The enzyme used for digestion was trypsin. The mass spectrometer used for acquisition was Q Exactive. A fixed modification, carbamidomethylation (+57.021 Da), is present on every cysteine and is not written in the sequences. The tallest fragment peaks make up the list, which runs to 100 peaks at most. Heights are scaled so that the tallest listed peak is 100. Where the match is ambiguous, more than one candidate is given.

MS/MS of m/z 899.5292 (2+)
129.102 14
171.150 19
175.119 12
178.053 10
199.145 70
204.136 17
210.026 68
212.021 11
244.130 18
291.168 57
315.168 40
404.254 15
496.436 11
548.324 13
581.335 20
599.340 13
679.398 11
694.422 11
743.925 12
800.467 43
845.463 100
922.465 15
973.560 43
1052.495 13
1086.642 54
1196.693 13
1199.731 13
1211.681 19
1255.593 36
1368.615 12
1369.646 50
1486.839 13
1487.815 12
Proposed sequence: VVLEGTILKPNMVISGK - 0.75; or VVLEGTILKPNMVLSGK - 0.20
Neutral mass: 1797.044 Da
Ions assigned for the leading candidate: y1-H2O = 129.102; a2 = 171.150; b2 = 199.145; y2 = 204.136; y3 = 291.168; y4 = 404.254; b6-H2O = 581.335; b6 = 599.340; y13^2+ = 679.398; b7-H2O = 694.422; y14^2+ = 743.925; y15^2+ = 800.467; y8 = 845.463; y9 = 973.560; y10 = 1086.642; y11 = 1199.731; y14 = 1486.839